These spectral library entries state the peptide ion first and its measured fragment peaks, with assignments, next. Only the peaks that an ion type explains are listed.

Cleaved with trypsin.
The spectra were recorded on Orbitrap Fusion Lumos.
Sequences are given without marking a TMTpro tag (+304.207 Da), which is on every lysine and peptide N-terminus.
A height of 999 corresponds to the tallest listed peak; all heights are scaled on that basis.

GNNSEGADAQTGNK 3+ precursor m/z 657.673
305.215 410 intact tag
362.236 134 b1+
451.320 382 y1+
476.279 203 b2+
565.363 308 y2+
590.322 559 b3+
622.384 999 y3+
649.363 204 a4+
659.343 173 b4-H2O+
677.355 286 b4+
723.434 704 y4+
806.397 486 b5+
834.462 125 y5-NH3+
863.417 234 b6+
917.426 162 b7-NH3+
934.453 185 b7+
1049.485 329 b8+
Probability correct: 99%

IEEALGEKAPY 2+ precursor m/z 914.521
279.135 163 y2+
305.215 261 intact tag
390.305 188 a1+
418.301 325 b1+
547.341 161 b2+
676.387 316 b3+
739.938 806 b8++
747.425 391 b4+
775.456 999 b9++
860.508 339 b5+
968.541 229 y6+
1046.573 373 b7+
1063.608 169 y7-H2O+
1264.679 150 y9-NH3+
1410.755 142 y10+
Probability correct: 99%